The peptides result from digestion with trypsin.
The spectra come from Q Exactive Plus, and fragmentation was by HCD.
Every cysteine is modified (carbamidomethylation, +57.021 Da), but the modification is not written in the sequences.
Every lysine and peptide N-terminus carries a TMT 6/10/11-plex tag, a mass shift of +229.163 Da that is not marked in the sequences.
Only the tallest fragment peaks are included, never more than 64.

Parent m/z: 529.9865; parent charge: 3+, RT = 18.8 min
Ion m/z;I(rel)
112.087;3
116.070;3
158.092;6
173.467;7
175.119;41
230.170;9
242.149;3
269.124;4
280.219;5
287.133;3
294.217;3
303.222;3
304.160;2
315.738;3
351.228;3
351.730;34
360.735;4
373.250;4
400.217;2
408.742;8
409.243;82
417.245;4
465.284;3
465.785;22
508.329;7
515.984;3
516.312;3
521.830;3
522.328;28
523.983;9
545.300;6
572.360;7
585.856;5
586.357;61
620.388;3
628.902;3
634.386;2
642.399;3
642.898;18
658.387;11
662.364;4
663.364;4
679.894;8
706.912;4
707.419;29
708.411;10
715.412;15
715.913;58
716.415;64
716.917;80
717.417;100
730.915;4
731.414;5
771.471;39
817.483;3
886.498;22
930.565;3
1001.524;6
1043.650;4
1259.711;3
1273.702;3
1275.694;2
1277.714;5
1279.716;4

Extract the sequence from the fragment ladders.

Precursor record: m/z 529.9865 | charge 3+ | neutral mass 1586.938 Da.

The y ladder begins at 19.018 (water plus a proton) and is read from the C-terminus:
y1 175.119: +156.101 = R
y2 304.160: +129.041 = E
y3 417.245: +113.085 = L/I
y4 545.300: +128.055 = Q
y5 658.387: +113.087 = L/I
y6 771.471: +113.084 = L/I
y7 886.498: +115.027 = D
y8 1001.524: +115.026 = D
Subtract the last y ion from the whole peptide (MH+): 586.42 = K(+229.16) with the terminal +229.16

From the N-terminus, the b series, with one proton (1.007) as its origin:
b(n) 817.483: +816.476 = a stretch of undetermined residues
b(n) 930.565: +113.082 = L/I
b(n) 1043.650: +113.085 = L/I

The spectrum matches KDDIIQLER, whose calculated mass is 1586.940 Da. These steps cannot tell L from I.

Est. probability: 99%
Peak assignments: 409.243 b3^2, 586.357 b6^2, 175.119 y1, 771.471 y6, 351.730 b2^2, 707.419 b8^2, 522.328 b5^2, 886.498 y7, 465.785 b4^2, 642.898 b7^2, 658.387 y5, 230.170 cleaved tag, 523.983 prec-H2O^3, 545.300 y4, 1001.524 y8, 158.092 y1-NH3, 1043.650 b5, 417.245 y3, 287.133 y2-NH3, 817.483 b3, 294.217 b1^2, 930.565 b4, 112.087 imm. R-NH3, 242.149 internal IQ, 400.217 y3-NH3, 634.386 b7-NH3^2, 304.160 y2